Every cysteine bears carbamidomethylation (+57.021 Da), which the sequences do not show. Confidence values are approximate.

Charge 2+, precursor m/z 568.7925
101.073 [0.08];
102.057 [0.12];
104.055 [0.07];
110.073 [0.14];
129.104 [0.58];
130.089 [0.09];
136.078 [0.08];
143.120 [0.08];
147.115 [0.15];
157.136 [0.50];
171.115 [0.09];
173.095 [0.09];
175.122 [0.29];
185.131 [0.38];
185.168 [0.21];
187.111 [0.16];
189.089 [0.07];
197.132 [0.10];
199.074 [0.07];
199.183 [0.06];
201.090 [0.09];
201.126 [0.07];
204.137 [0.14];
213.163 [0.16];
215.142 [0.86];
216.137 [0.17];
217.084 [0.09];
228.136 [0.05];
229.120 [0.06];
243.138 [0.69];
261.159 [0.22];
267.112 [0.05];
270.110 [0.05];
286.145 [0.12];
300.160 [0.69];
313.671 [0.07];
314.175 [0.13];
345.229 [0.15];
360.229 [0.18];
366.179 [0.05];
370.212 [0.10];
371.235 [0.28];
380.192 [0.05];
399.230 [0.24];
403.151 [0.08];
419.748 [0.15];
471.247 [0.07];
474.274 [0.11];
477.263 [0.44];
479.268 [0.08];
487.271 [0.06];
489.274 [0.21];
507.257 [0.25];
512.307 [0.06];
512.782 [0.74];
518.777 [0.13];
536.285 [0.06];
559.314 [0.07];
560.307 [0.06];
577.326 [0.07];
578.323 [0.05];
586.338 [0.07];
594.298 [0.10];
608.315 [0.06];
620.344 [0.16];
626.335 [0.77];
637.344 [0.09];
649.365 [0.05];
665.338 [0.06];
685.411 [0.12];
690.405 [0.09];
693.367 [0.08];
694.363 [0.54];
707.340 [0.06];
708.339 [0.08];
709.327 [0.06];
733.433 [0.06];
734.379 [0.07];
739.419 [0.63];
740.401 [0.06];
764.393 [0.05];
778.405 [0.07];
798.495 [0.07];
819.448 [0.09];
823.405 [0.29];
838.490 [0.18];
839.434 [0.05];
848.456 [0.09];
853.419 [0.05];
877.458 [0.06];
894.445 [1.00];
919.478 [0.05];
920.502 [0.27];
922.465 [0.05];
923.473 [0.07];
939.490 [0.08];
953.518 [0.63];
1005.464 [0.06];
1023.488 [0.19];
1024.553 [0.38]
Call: LEAEGYEGIR
Match confidence: 0.99
Mods: none
Theoretical neutral mass: 1135.5510 Da
Explained intensity: 25%
Neutral mass: 1135.570 Da
Order taken from the database: G8-I9
Peak labels: 102.057 (immonium E), 136.078 (immonium Y), 175.122 (y1), 215.142 (a2), 243.138 (b2), 314.175 (b3), 345.229 (y3), 474.274 (y4), 637.344 (y5), 694.363 (y6), 823.405 (y7), 894.445 (y8), 1023.488 (y9)
Probable co-eluting peptide: IADVIHEVGGK, charge 2, m/z 569.33; its peaks: 147.115 (y1), 185.131 (b2), 204.137 (y2), 261.159 (y3), 300.160 (b3), 360.229 (y4), 399.230 (b4), 489.274 (y5), 626.335 (y6), 739.419 (y7), 838.490 (y8), 953.518 (y9), 1024.553 (y10)

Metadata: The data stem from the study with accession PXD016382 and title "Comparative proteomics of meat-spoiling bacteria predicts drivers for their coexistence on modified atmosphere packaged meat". The sample: material: bacterial cells; medium: meat simulation medium; time: exponential growth phase. Protein digestion was performed with trypsin. The mass spectrometer used was Q Exactive HF-X, with HCD as the fragmentation method.